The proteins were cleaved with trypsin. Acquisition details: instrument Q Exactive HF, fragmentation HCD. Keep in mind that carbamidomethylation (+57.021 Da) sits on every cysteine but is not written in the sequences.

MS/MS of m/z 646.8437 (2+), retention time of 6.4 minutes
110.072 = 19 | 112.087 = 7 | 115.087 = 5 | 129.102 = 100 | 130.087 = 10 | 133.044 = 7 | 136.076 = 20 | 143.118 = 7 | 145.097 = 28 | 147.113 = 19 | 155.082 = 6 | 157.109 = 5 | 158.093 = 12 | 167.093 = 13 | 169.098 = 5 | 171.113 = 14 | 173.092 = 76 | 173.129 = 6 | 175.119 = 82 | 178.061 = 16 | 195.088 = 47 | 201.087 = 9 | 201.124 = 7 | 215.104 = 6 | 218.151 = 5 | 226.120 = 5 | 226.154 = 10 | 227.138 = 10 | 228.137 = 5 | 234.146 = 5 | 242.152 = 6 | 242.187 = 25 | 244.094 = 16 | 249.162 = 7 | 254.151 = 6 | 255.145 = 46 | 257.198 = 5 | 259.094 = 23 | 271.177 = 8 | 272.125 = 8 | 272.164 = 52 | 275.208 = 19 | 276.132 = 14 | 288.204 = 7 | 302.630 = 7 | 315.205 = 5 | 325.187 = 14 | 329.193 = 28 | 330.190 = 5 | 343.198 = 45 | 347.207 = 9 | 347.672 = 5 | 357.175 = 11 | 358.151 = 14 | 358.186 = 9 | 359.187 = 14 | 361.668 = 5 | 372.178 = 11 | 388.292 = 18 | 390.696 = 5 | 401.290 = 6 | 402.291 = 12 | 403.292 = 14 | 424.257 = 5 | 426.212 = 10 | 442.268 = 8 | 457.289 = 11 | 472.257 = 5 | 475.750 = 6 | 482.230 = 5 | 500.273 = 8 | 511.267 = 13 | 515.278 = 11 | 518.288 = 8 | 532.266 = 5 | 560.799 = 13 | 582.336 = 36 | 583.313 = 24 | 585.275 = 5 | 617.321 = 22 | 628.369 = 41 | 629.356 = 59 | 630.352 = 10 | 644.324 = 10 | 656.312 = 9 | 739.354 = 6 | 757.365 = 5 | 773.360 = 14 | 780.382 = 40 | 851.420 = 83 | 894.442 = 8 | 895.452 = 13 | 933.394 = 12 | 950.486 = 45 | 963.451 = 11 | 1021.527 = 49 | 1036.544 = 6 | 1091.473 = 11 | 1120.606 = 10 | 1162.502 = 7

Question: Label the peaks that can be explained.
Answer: 175.12 y(1)+ | 329.19 y(3)+ | 457.29 y(4)+ | 617.32 y(5)+ | 780.38 y(6)+ | 390.70 y(6)++ | 851.42 y(7)+ | 426.21 y(7)++ | 950.49 y(8)+ | 475.75 y(8)++ | 1021.53 y(9)+ | 511.27 y(9)++ | 1120.61 y(10)+ | 560.80 y(10)++ | 173.09 b(2)+ | 272.16 b(3)+ | 343.20 b(4)+ | 442.27 b(5)+ | 157.11 y(1)-H2O+ | 158.09 y(1)-NH3+ | 155.08 b(2)-H2O+ | 254.15 b(3)-H2O+ | 325.19 b(4)-H2O+ | 424.26 b(5)-H2O+ | 145.10 a(2)+ | 315.21 a(4)+ | 143.12 AV-CO internal | 171.11 AV internal | 226.15 KP internal | 242.15 AVA internal | 112.09 immonium R-NH3 | 133.04 immonium C(cam) | 136.08 immonium Y

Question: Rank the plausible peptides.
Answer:
1. TAVAVAYCKPGR [0.99]

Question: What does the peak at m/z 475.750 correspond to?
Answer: Peak at m/z 475.750, assigned y(8)++: the last 8 residues (VAYCKPGR), charge 2+.

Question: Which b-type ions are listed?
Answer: b2, b3, b4 and b5.